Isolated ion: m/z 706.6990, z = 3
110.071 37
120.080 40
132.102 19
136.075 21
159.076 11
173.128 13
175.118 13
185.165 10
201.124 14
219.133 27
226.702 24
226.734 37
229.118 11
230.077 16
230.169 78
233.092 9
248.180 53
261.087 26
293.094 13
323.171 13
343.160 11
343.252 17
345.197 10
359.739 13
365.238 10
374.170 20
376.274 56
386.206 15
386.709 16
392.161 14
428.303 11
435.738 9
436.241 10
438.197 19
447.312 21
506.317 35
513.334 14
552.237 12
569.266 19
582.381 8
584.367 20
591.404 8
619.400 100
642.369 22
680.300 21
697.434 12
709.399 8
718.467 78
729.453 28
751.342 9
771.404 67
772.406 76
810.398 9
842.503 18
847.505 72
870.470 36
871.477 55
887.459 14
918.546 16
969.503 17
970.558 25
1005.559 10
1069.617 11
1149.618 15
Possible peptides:
1. [+229.1629]-LYLVEASGSPPQDNQASL - firm, 99%
Bond coverage: 9 of 17
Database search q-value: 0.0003
Order not shown by the fragments: S7-S9, P10-A16
Assigned peaks: 132.102 (y1) | 136.075 (imm. Y) | 201.124 (y2-H2O) | 219.133 (y2) | 230.169 (whole tag) | 323.171 (internal PPQ) | 343.252 (b1) | 438.197 (internal PPQD) | 506.317 (b2) | 552.237 (internal PPQDN) | 591.404 (a3) | 619.400 (b3) | 680.300 (internal PPQDNQ) | 718.467 (b4) | 847.505 (b5) | 918.546 (b6) | 1149.618 (b9)

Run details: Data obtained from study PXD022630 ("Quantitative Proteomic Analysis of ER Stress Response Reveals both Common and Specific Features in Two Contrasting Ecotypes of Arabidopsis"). The sample analysed here came from Arabidopsis thaliana. The sample: material: whole seedlings. Protease: trypsin. The fragmentation method was HCD, and the measurements were made on Q Exactive.